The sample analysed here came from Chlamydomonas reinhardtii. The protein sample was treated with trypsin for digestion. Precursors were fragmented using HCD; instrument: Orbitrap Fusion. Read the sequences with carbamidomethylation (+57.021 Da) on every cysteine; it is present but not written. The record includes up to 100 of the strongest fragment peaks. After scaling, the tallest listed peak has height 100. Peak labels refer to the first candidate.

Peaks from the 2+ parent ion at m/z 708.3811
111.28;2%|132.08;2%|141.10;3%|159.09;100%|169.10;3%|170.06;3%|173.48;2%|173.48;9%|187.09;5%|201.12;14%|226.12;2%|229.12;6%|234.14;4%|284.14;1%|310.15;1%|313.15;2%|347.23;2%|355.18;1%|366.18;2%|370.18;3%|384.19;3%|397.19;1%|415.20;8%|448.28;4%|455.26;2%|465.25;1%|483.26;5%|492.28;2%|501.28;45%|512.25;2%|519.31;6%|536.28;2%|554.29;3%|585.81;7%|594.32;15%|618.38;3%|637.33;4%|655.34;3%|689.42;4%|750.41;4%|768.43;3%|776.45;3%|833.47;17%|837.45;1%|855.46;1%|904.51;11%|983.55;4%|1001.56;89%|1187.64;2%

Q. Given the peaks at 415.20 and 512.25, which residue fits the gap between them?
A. The residue matching the gap of 97.05 is proline (P), residue mass 97.05.

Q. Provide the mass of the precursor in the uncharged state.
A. First m/z − 1.00728, then × 2: 1414.748 Da.

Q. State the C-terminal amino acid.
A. K, that is, lysine.

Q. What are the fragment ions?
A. 234.14 is y2; 347.23 is y3; 448.28 is y4; 519.31 is y5; 618.38 is y6; 689.42 is y7; 776.45 is y8; 833.47 is y9; 904.51 is y10; 1001.56 is y11; 501.28 is y11 2+; 1187.64 is y12; 594.32 is y12 2+; 229.12 is b2; 415.20 is b3; 512.25 is b4; 983.55 is y11-H2O; 492.28 is y11-H2O 2+; 585.81 is y12-NH3 2+; 397.19 is b3-H2O; 201.12 is a2; 141.10 is int PA-CO; 169.10 is int PA; 226.12 is int PAG; 284.14 is int WP; 313.15 is int PAGS; 355.18 is int WPA; 384.19 is int PAGSA; 483.26 is int PAGSAV; 159.09 is W immonium

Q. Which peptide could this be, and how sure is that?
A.
1) DLWPAGSAVATLSK, probability 0.99

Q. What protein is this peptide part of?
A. Uncharacterized protein (CHLRE_12g517150v5, A8J6A7), residues 295 to 308 (other genes whose proteins hold it: 1).

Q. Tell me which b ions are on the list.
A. b2, b3 and b4.

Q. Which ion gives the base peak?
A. The identity of the m/z 159.09 peak is W immonium: the immonium ion of tryptophan.